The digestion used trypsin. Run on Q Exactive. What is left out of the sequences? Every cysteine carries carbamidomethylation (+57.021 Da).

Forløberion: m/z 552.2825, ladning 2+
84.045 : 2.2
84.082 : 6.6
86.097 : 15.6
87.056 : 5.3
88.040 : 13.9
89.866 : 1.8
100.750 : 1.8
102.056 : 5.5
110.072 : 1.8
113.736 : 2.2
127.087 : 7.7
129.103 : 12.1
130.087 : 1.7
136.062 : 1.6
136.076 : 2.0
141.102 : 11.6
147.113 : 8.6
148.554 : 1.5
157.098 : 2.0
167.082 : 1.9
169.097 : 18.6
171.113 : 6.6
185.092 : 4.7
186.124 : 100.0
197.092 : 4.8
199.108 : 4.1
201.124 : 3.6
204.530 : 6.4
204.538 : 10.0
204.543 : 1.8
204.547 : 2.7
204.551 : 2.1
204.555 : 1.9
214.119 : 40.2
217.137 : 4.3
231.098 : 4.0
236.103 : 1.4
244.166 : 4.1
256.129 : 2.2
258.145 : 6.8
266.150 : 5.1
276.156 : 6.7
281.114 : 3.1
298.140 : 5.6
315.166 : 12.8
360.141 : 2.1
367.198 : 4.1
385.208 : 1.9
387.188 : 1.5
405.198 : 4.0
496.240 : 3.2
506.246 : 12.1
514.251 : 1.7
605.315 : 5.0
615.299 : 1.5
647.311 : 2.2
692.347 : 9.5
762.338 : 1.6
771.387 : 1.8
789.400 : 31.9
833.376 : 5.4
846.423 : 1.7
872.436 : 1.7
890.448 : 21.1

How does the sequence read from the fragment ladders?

For precursor m/z 552.2825 and charge 2+: neutral mass 1102.550 Da.

Starting from water plus a proton (19.018), the y series reads from the C-terminus:
y1 147.113: +128.095 = K
y2 276.156: +129.043 = E
y3 405.198: +129.042 = E
y4 506.246: +101.048 = T
y5 605.315: +99.069 = V
y6 692.347: +87.032 = S
y7 789.400: +97.053 = P
y8 890.448: +101.048 = T
The whole peptide (MH+) lies 213.11 above the last y ion, matching possibly G + R, or N + V

b ladder from the N-terminus, baseline proton = 1.007:
b2 214.119: +213.112 = possibly G + R, or N + V
b3 315.166: +101.047 = T

Sequence with mass gaps: [gap 213.112]TPSVTEEK.

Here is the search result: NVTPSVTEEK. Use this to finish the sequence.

The gap of 213.112 is NV, calculated 213.111.
Its calculated mass is 1102.551 Da, and the precursor gives 1102.550.

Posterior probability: 0.99
Fragment ions: 186.124 [a2] | 214.119 [b2] | 789.400 [y7] | 890.448 [y8] | 315.166 [b3] | 129.103 [y1-18] | 506.246 [y4] | 692.347 [y6] | 147.113 [y1] | 258.145 [y2-18] | 276.156 [y2] | 171.113 [int(TP-28)] | 84.082 [imm K-17] | 298.140 [b3-17] | 102.056 [imm E] | 87.056 [a1] | 605.315 [y5] | 197.092 [b2-17] | 185.092 [int(PS)] | 199.108 [int(TP)] | 405.198 [y3] | 231.098 [int(TE)] | 201.124 [int(VT)] | 84.045 [imm E-18] | 360.141 [int(TEE)] | 157.098 [int(PS-28)] | 385.208 [int(VTPS)] | 167.082 [int(PS-18)] | 771.387 [y7-18] | 872.436 [y8-18] | 514.251 [int(PSVTE)] | 130.087 [y1-17] | 387.188 [y3-18]